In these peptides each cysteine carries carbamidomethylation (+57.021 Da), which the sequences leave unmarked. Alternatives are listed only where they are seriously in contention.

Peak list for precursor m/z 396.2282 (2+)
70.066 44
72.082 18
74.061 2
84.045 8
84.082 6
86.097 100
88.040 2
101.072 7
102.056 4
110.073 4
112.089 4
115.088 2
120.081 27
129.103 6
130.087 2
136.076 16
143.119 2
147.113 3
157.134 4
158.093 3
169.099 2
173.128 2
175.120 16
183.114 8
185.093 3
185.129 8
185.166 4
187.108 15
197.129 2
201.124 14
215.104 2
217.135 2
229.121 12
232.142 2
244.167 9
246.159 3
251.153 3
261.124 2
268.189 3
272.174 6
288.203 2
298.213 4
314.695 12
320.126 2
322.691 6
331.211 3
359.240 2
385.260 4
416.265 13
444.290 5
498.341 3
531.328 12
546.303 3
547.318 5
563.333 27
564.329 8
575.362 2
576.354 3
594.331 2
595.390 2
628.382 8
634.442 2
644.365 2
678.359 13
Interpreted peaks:
- 175.120: y1+ +R
- 246.159: y2+ +A
- 359.240: y3+ +L
- 416.265: y4+ +G
- 563.333: y5+ +F
- 678.359: y6+ +N(+0.98)
- 229.121: b2+ +LN(+0.98)
- 546.303: b5+ +FGL
- 158.093: y1-NH3+
- 201.124: a2+
- 157.134: internal-LA-CO
- 185.129: internal-LA
- 320.126: internal-N(+0.98)FG
- 86.097: immonium L/I
- 112.089: immonium R-NH3
- 120.081: immonium F
Candidate peptides:
1) LN(+0.98)FGLAR | 99%
Modifications: deamidation on N2 | Formula: C36H58N10O10 | Precursor error: +10.2 ppm | Backbone bonds with an ion: 6 of 6 | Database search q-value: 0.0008 | Observed mass: 790.442 Da

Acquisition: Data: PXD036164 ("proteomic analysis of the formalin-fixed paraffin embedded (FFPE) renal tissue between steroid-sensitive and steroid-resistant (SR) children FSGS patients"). Source organism: Homo sapiens. Recorded for this sample: material: kidney biopsy, formalin-fixed paraffin-embedded; clinical group: focal segmental glomerulosclerosis (children). Enzymatic digestion was performed using trypsin. Run on Q Exactive HF, fragmented with HCD.